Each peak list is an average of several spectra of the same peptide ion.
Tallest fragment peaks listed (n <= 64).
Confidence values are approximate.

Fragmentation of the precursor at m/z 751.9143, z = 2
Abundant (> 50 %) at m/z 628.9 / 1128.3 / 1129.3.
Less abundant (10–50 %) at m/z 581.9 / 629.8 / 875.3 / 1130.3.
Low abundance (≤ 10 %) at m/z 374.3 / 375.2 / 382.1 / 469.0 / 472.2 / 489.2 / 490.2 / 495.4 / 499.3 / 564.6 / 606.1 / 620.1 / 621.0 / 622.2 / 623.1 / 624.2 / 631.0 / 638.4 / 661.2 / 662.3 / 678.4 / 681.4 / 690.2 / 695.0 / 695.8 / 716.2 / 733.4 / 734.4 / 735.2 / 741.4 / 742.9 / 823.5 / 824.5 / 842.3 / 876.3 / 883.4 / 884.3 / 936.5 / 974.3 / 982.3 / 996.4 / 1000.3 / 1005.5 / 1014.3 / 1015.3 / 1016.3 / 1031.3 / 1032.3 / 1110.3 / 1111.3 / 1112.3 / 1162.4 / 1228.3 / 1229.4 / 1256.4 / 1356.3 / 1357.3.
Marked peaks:
- 374.3: y(3)
- 489.2: y(4)
- 661.2: y(6)
- 875.3: y(8)
- 1031.3: y(10)
- 1128.3: y(11)
- 628.9: y(12)^2
- 741.4: b(7)
- 1110.3: y(11)-18
- 742.9: prec-18^2
- 490.2: y(4)+i
- 662.3: y(6)+i
- 876.3: y(8)+i
- 1032.3: y(10)+i
- 1129.3: y(11)+i
Peptide call: FVKPGVITGDDVQK 0.99
PTMs: none
Theoretical neutral mass: 1501.8140 Da
Cleavages seen: 8 of 13
Protein: Fructose-bisphosphate aldolase class 2 (fbaA, P0AB71)
Species: Escherichia coli

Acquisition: Sample origin: Escherichia coli. Dissociation method: CID. Fragment masses are of low resolution, good to about 0.5 m/z.